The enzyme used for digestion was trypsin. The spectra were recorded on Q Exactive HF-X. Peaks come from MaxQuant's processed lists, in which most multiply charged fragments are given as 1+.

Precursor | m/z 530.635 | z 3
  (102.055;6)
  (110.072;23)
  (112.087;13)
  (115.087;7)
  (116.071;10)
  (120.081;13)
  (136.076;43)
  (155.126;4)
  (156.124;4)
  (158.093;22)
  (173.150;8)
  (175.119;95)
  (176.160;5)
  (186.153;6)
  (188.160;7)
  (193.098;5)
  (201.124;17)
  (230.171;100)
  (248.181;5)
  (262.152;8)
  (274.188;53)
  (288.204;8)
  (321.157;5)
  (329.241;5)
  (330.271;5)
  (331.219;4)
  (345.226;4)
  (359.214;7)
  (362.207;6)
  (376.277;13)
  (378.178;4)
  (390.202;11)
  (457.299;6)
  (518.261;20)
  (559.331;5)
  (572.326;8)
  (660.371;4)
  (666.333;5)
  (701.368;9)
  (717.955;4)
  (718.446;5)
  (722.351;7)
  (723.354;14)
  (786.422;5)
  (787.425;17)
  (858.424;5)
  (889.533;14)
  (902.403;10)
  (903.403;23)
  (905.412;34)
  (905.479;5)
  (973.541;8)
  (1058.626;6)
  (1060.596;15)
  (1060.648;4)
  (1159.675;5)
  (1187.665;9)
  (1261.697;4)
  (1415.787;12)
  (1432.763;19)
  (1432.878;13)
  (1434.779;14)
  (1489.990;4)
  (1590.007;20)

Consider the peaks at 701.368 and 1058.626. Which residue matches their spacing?
Here the gap is 357.258, a match for lysine (K) with a TMT 6/10/11-plex tag with its residue mass of 357.258.

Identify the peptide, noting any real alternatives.
(tmt)-EQVDK(tmt)ELDR (firm)

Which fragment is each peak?
y(1) = 175.119, y(5) = 889.533, b(1) = 359.214, b(4) = 701.368, b(5) = 1058.626, b(6) = 1187.665, b(8) = 1415.787, y(1)-17 = 158.093, a(1) = 331.219, a(6) = 1159.675, Imm-E = 102.055, Imm-R-17 = 112.087, whole tag = 230.171

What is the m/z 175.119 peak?
m/z 175.119, ion y(1), the last residue (R), charge 1+.

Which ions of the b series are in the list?
b1, b4, b5, b6 and b8.